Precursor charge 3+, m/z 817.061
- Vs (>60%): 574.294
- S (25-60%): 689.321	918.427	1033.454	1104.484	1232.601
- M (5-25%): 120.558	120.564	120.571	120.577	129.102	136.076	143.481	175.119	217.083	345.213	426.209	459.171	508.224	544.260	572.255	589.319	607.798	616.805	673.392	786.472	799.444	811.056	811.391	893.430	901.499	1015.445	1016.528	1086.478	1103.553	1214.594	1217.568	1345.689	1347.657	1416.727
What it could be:
  KSTVGSILDDSELADTQDPSTNR [0.99]
PTMs: none | Calculated mass: 2448.1616 Da | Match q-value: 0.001 | Species: Caenorhabditis elegans
Marked peaks: 175.119 y1; 574.294 y5; 689.321 y6; 918.427 y8; 1033.454 y9; 1104.484 y10; 1217.568 y11; 673.392 b7; 786.472 b8; 901.499 b9; 1016.528 b10; 1103.553 b11; 1232.601 b12; 616.805 b12^2; 1345.689 b13; 1416.727 b14; 1015.445 y9-H2O; 508.224 y9-H2O^2; 1086.478 y10-H2O; 1214.594 b12-H2O; 607.798 b12-H2O^2; 811.056 prec-H2O^3; 811.391 prec-NH3^3; 217.083 int(SE)

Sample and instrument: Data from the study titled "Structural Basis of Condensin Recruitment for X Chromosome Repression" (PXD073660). Source organism: Caenorhabditis elegans. Experimental condition: treatment: BS3 cross-linking; dose: 0.5 mM BS3; extract: in-gel trypsin digest of cross-linked bands. Proteins were proteolysed with trypsin. Source instrument: Orbitrap Ascend.